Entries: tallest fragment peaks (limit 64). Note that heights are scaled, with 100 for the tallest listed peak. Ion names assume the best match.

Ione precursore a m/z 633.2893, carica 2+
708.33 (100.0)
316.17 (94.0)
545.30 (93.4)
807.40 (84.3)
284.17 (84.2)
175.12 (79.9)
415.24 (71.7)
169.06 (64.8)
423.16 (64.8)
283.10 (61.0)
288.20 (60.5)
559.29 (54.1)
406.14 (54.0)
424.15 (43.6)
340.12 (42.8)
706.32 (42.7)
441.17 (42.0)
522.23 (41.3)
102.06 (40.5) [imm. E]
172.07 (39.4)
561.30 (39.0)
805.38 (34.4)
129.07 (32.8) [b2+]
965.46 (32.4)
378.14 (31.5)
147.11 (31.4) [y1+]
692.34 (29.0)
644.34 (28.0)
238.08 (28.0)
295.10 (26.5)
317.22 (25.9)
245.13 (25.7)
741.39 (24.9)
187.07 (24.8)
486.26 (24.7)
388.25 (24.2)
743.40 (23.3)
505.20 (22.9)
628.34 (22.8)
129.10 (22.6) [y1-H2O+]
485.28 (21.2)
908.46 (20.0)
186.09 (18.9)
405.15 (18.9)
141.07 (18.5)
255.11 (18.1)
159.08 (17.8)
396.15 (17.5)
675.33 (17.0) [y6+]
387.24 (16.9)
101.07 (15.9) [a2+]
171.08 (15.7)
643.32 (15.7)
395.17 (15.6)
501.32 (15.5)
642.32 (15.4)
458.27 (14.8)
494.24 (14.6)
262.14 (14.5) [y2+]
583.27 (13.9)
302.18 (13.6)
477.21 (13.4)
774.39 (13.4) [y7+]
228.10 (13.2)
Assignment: GAESM[Oxidation]VDQAVDK
Probability correct: 0.90
PTMs: oxidation on M5
Calculated mass: 1264.5605 Da
Precursor error: +2.8 ppm
Protein: Uncharacterized protein LOC559113 (fk82c03, B8A4A8)
Protein positions: 40-51
Species: Danio rerio
Precursor neutral mass: 1264.564 Da
Stretches of unproven order: G1-A2, E3-M5, D7-V10

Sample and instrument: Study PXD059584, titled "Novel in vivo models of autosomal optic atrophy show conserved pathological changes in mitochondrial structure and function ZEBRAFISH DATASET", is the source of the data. The sample comes from Danio rerio. Conditions of this sample: material: larval heads. The proteins underwent trypsin digestion. Instrument: Q Exactive. The software merged each recognised isotope cluster into one peak at charge 1.